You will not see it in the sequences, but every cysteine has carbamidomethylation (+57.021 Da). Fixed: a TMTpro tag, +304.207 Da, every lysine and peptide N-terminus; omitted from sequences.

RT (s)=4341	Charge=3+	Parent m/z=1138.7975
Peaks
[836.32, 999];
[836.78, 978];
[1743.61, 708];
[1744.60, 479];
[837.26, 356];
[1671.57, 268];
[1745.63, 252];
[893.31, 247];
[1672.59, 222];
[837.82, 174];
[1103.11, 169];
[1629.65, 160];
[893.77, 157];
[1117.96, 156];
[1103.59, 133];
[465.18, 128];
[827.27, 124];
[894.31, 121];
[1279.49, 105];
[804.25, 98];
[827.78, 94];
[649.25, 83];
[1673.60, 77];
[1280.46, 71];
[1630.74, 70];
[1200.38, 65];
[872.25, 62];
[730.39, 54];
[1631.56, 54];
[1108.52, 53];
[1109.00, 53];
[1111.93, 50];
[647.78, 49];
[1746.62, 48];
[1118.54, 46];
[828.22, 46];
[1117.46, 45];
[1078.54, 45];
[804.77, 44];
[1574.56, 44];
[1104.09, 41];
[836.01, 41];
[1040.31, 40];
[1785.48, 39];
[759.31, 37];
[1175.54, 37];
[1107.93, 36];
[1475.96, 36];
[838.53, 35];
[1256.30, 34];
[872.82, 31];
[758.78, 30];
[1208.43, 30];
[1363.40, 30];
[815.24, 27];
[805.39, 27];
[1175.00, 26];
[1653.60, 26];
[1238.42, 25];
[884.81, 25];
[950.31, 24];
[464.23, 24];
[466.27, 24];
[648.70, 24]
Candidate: CPPAYGQCM(ox)MLNPPNYCEM(ox)DGQCER
Probability correct: 0.55
Also possible: CPPAYGQCMM(ox)LNPPNYCEM(ox)DGQCER, probability 0.40
Protein match: WAP four-disulfide core domain protein 5 (SLPI, A0A5F7ZQ54)
Location: 89-113
Organism: Macaca mulatta
Neutral mass: 3413.371 Da
Assigned peaks (first sequence): 464.23 -> y3 | 649.25 -> y5 | 1040.31 -> y8 | 1200.38 -> y9 | 1363.40 -> y10 | 1574.56 -> y12 | 1671.57 -> y13 | 836.32 -> y13(2+) | 1785.48 -> y14 | 893.77 -> y14(2+) | 465.18 -> b1 | 730.39 -> b4 | 1078.54 -> b7 | 1238.42 -> b8 | 1629.65 -> b11 | 1743.61 -> b12 | 872.25 -> b12(2+) | 1107.93 -> b16(2+) | 827.27 -> y13-18(2+) | 466.27 -> b1 13C | 1630.74 -> b11 13C | 1672.59 -> y13 13C | 1744.60 -> b12 13C

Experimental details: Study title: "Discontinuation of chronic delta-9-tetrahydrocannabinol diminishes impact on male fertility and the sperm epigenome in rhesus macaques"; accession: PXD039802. Organism: Macaca mulatta. Proteins were digested with trypsin. Data acquired on Orbitrap Fusion. Low-resolution MS/MS; allow 0.5 m/z on fragment masses.